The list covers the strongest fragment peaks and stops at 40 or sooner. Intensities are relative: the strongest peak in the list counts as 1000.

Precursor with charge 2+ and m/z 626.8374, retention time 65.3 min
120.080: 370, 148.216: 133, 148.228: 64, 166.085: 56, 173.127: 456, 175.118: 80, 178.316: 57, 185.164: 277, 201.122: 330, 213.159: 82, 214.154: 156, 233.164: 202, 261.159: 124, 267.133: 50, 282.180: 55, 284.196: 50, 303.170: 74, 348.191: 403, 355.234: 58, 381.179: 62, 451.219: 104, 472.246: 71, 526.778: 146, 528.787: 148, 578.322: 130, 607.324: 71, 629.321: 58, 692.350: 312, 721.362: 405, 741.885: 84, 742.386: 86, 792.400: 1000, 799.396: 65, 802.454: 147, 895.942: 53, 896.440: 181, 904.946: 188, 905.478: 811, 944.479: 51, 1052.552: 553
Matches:
1. SLFLANRPSTF | secure
Modified residues: none; Theoretical neutral mass: 1251.6612 Da; Precursor mass error: -0.7 ppm; Explained intensity: 68%; Bonds covered: 8 of 10; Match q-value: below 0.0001; Measured neutral mass: 1251.660 Da
Identified fragments: 120.080 = Imm-F, 166.085 = y1, 173.127 = a2, 201.122 = b2, 233.164 = int LF-28, 261.159 = int LF, 267.133 = y2, 348.191 = b3, 451.219 = y4, 526.778 = y9^2, 607.324 = y5, 629.321 = b6-17, 721.362 = y6, 792.400 = y7, 802.454 = b7, 905.478 = y8, 1052.552 = y9

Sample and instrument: The study covers Yarrowia lipolytica and Rhodotorula toruloides. Sample details: strain: IFO0880; material: cells; method: label-free data-dependent acquisition, Orbitrap Fusion Lumos. Cleavage enzyme: trypsin. Frag. method: HCD.